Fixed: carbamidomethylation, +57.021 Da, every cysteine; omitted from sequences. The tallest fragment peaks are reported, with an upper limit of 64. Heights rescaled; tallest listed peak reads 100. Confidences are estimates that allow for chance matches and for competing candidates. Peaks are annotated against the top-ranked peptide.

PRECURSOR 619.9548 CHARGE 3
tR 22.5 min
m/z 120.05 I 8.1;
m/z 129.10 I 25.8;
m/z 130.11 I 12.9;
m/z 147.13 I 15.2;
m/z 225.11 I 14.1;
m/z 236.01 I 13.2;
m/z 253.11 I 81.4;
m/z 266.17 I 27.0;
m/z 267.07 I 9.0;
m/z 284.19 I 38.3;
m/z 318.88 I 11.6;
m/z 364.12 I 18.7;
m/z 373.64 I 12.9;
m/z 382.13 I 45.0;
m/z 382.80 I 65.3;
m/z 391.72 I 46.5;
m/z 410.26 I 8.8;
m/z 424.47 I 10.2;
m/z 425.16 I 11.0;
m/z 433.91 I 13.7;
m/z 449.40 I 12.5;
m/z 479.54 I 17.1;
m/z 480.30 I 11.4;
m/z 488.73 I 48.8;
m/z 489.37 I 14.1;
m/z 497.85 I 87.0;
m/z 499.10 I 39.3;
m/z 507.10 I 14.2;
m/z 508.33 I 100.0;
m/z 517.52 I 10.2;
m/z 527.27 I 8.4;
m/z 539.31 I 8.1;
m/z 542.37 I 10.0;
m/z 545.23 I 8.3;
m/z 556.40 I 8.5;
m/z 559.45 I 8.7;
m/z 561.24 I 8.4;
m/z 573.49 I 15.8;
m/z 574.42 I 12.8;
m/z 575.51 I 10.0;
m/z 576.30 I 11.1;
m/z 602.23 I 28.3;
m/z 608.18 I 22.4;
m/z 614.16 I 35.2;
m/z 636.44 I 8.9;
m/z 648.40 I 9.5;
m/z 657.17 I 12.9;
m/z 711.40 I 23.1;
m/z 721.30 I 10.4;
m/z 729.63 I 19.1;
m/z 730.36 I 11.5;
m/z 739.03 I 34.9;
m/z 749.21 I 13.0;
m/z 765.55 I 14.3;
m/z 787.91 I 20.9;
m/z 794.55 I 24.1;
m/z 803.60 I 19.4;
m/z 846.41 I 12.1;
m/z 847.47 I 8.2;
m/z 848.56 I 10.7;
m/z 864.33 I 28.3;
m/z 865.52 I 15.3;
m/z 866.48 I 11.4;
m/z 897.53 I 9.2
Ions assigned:
497.85: y8^2
253.11: b2
391.72: y6^2
382.13: b3
284.19: y2
614.16: precursor-18^3
739.03: y12^2
864.33: b7
602.23: b5
266.17: y2-18
129.10: y1-18
787.91: b13^2
803.60: y13^2
364.12: b3-18
865.52: b7 13C
147.13: y1
225.11: a2
749.21: b6
449.40: y7^2
721.30: a6 or b12-18^2
897.53: y7
545.23: b4
120.05: Imm-F
Assignment: DHEYGFDPDKRVDHK [near certain, 99%]
Mass error: -0.9 ppm
Intensity explained: 47%
Residues whose order the peaks leave open: D1-H2, K10-D13

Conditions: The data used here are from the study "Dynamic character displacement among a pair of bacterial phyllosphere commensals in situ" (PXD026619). Species in the dataset: Rhizobium sp. Leaf68 and Sphingomonas sp. Leaf257. The proteins underwent trypsin digestion. The peptide ions were fragmented by HCD; the mass spectrometer was Orbitrap Fusion. Expect fragment mass errors of up to 0.5 m/z.